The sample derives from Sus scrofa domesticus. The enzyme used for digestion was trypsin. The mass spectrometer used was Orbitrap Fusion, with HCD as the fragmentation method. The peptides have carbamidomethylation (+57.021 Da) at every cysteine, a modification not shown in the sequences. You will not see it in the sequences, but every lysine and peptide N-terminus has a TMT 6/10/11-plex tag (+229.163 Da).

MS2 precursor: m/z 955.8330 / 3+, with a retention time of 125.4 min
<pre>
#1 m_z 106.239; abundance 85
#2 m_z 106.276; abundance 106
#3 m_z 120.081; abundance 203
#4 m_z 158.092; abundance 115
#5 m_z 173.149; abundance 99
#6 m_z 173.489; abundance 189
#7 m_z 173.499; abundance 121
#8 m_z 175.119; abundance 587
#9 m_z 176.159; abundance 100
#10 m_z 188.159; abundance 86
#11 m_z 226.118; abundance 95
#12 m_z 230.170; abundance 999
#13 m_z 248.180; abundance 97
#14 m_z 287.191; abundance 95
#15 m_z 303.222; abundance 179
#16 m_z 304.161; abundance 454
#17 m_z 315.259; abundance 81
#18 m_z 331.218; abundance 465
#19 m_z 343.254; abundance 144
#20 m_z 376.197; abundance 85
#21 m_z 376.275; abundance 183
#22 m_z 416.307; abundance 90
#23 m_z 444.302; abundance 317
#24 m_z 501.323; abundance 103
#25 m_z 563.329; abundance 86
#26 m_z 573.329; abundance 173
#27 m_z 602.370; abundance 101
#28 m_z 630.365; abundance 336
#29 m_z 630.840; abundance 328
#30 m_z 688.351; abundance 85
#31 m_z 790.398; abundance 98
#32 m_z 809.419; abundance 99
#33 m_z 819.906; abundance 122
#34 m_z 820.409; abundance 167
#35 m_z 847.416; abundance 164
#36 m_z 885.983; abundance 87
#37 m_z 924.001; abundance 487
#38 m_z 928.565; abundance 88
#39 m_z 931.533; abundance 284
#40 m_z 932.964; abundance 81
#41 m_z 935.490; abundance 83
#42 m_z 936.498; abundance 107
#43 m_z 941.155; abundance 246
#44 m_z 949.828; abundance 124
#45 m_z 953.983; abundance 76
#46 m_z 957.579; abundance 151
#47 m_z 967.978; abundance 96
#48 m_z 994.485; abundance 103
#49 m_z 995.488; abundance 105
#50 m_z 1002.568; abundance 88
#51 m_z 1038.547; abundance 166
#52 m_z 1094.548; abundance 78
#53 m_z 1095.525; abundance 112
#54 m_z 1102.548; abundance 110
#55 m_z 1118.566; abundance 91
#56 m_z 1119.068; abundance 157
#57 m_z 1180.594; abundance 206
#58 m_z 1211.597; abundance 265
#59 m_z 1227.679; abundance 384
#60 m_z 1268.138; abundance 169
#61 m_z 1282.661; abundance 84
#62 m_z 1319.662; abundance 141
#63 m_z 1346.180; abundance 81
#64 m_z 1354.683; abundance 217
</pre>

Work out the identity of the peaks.
m/z 175.119: y1 +R
m/z 563.329: y5
m/z 931.533: y9
m/z 1002.568: y10 +A
m/z 1227.679: y12 +PQ
m/z 885.983: y17 2+
m/z 936.498: y18 2+ +T
m/z 1038.547: y20 2+ +GF
m/z 1118.566: y21 2+ +C
m/z 1211.597: y23 2+ +GE
m/z 1268.138: y24 2+ +L
m/z 331.218: b1 +T
m/z 444.302: b2 +L
m/z 501.323: b3 +G
m/z 630.365: b4 +E
m/z 790.398: b5 +C
m/z 847.416: b6 +G
m/z 994.485: b7 +F
m/z 1095.525: b8 +T
m/z 819.906: b13 2+
m/z 967.978: b16 2+ +PQA
m/z 1102.548: b19 2+ +PAT
m/z 1180.594: b21 2+ +VG
m/z 1346.180: b24 2+ +LAF
m/z 158.092: y1-NH3
m/z 376.197: y3-NH3
m/z 303.222: a1
m/z 416.307: a2
m/z 602.370: a4
m/z 949.828: parent-H2O 3+
m/z 226.118: PQ internal
m/z 120.081: F immonium
m/z 230.170: intact tag
m/z 820.409: b13 2+ 13C
m/z 995.488: b7 13C
m/z 1119.068: y21 2+ 13C

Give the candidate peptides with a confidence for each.
TLGECGFTSQTARPQAPATVGLAFR, very high

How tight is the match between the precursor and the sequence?
Theoretical m/z = 955.8341, thus error = -1.2 ppm.

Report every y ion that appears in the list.
y1, y5, y9, y10, y12, y17, y18, y20, y21, y23 and y24.